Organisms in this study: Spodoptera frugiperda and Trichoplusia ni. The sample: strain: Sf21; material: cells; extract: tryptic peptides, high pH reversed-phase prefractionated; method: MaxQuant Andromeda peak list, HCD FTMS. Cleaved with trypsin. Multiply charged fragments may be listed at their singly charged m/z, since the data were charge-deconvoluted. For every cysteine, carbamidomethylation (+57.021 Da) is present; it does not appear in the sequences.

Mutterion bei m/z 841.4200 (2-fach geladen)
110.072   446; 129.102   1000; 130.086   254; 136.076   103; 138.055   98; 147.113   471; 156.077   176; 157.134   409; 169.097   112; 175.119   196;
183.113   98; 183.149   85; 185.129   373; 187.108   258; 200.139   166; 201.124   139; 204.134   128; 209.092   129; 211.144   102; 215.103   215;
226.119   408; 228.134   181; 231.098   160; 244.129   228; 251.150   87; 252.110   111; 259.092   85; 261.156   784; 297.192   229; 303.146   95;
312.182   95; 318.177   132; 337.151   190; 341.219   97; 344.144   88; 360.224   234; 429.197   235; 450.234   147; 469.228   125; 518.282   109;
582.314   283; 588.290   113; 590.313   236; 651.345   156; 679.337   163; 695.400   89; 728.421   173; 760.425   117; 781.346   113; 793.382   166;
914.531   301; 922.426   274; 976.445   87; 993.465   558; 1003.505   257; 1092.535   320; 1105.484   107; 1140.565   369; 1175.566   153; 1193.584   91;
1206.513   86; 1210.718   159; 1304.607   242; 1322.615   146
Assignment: ALEDLHNEAVTEVNK, probability 99%
Modifications: none; Backbone bonds with an ion: 12 of 14; Order taken from the database: A1-L2, E3-D4
Interpreted peaks: 110.072 -> imm(H) | 129.102 -> y_1-H2O | 130.086 -> y_1-NH3 | 147.113 -> y_1 | 157.134 -> a_2 | 183.113 -> int. VT-H2O | 185.129 -> b_2 | 201.124 -> int. VT | 231.098 -> int. TE | 244.129 -> y_2-NH3 | 251.150 -> int. LH | 252.110 -> int. HN | 261.156 -> y_2 | 360.224 -> y_3 | 429.197 -> b_4 | 588.290 -> b_11-H2O++ | 590.313 -> y_5 | 651.345 -> a_6 | 679.337 -> b_6 | 760.425 -> y_7 | 793.382 -> b_7 | 922.426 -> b_8 | 976.445 -> b_9-NH3 | 993.465 -> b_9 | 1003.505 -> y_9 | 1092.535 -> b_10 | 1140.565 -> y_10 | 1175.566 -> b_11-H2O | 1193.584 -> b_11 | 1304.607 -> b_12-H2O | 1322.615 -> b_12